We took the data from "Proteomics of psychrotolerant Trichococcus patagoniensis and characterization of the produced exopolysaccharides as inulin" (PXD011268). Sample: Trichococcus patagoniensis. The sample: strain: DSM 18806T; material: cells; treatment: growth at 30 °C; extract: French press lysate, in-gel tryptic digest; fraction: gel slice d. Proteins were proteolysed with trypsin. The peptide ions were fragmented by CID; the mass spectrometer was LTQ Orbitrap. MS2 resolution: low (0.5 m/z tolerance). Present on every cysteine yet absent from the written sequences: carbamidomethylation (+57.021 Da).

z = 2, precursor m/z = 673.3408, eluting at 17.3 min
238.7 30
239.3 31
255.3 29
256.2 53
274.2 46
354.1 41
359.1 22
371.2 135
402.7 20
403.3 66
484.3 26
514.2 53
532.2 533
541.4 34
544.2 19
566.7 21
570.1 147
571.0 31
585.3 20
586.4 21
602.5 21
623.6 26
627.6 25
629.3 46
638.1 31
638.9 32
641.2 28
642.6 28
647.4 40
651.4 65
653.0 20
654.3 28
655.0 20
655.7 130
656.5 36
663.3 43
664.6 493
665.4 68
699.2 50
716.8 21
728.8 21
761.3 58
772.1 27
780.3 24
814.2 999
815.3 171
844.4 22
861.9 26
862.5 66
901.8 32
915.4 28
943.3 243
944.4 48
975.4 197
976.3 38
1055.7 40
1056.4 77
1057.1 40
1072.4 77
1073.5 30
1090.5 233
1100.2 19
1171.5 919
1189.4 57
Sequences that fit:
1) VRDLTNDELDR | secure
PTMs: none | Molecular formula: C54H92N18O22 | Precursor error: +2.7 ppm | Share of listed intensity explained: 77% | Backbone bonds with an ion: 9 of 10 | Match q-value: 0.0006 | Protein match: Small ribosomal subunit protein uS13 (rpsM, A0A2T5IP93) | Location: 45-55 | Organism: Trichococcus patagoniensis | Observed mass: 1344.667 Da
Ions assigned: 403.3 [y(3)]; 532.2 [y(4)]; 647.4 [y(5)]; 761.3 [y(6)]; 862.5 [y(7)]; 975.4 [y(8)]; 1090.5 [y(9)]; 256.2 [b(2)]; 371.2 [b(3)]; 484.3 [b(4)]; 585.3 [b(5)]; 814.2 [b(7)]; 943.3 [b(8)]; 1056.4 [b(9)]; 1171.5 [b(10)]; 514.2 [y(4)-H2O]; 629.3 [y(5)-H2O]; 844.4 [y(7)-H2O]; 1072.4 [y(9)-H2O]; 354.1 [b(3)-NH3]; 915.4 [a(8)]; 664.6 [p-H2O++]; 815.3 [b(7) isotope]; 944.4 [b(8) isotope]; 976.3 [y(8) isotope]; 1073.5 [y(9)-H2O isotope]